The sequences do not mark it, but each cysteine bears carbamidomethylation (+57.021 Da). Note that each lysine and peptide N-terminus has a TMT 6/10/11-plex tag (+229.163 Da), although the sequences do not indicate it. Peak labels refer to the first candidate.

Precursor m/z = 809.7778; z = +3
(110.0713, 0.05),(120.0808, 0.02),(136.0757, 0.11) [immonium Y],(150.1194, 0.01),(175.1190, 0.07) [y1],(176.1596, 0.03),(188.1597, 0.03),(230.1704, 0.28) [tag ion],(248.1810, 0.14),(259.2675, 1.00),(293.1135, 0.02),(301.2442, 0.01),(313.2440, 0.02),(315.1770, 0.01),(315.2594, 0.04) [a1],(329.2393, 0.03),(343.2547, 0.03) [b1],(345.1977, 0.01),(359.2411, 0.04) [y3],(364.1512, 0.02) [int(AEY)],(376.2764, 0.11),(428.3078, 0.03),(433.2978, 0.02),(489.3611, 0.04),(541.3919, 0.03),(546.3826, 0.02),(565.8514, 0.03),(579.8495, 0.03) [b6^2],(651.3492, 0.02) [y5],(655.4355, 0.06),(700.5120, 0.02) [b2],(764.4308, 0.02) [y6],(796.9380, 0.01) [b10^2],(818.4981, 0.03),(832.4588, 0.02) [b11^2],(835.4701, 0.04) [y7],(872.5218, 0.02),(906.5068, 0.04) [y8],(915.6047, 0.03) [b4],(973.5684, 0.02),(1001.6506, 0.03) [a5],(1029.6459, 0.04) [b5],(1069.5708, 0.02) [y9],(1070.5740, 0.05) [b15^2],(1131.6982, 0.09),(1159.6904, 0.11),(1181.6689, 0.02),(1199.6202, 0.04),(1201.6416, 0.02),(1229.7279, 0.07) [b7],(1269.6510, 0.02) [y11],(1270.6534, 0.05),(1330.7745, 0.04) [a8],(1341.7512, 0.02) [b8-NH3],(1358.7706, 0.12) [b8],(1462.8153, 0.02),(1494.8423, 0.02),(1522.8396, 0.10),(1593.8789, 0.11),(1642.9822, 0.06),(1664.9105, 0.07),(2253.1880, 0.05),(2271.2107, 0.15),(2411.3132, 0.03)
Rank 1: LKTNNEAEYAALYEAIR (high, 99%)
Mods: only the fixed ones
Theoretical neutral mass: 2426.3211 Da
Precursor error: -3.9 ppm
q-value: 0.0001
Protein: Uncharacterized protein YpeP (ypeP, P54164)

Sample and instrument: The sample material stems from Bacillus subtilis PY79. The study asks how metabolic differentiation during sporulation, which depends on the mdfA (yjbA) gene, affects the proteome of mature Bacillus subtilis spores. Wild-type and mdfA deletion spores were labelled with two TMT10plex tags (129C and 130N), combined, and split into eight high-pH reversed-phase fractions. Recorded for this sample: strain: PY79; material: mature spores; extract: high pH reversed-phase peptide fraction; fraction: 5. The peptides result from digestion with trypsin. MS used: Orbitrap Fusion.